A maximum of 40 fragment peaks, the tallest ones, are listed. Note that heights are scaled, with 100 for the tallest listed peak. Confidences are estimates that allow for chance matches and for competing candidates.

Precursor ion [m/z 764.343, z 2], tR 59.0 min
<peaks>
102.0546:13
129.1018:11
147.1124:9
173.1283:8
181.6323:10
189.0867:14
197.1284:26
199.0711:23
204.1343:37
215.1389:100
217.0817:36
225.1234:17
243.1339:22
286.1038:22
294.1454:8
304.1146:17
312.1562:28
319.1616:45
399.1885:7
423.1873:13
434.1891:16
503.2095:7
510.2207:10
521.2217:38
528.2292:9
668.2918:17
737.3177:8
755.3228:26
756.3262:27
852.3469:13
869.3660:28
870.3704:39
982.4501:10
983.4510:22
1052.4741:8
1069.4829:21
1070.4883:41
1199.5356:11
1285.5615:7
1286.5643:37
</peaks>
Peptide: ELSESLNSFSDN(deam)GK (near certain)
Elemental formula: C63H98N16O28; Calculated monoisotopic mass: 1526.6736 Da; Cleavages seen: 11 of 13; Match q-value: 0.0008; Measured neutral mass: 1526.671 Da; Order taken from the database: E1-L2, S3-E4
Ion assignments:
102.0546	a1
129.1018	y1-18
147.1124	y1
189.0867	int SE-28
199.0711	int SE-18
204.1343	y2
215.1389	a2
217.0817	int SE
225.1234	b2-18
243.1339	b2
286.1038	int SES-18
304.1146	int SES
312.1562	b3-18
319.1616	y3
434.1891	y4
503.2095	y5-18
521.2217	y5
528.2292	b5-18
668.2918	y6
737.3177	y7-18
755.3228	y7
852.3469	y8-17
869.3660	y8
982.4501	y9
1069.4829	y10
1285.5615	y12

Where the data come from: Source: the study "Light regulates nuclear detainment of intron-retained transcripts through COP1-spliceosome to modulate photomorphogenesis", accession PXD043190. Sample organism: Arabidopsis thaliana. Digest: trypsin. Instrument used: Orbitrap Fusion. Fragmentation used: HCD.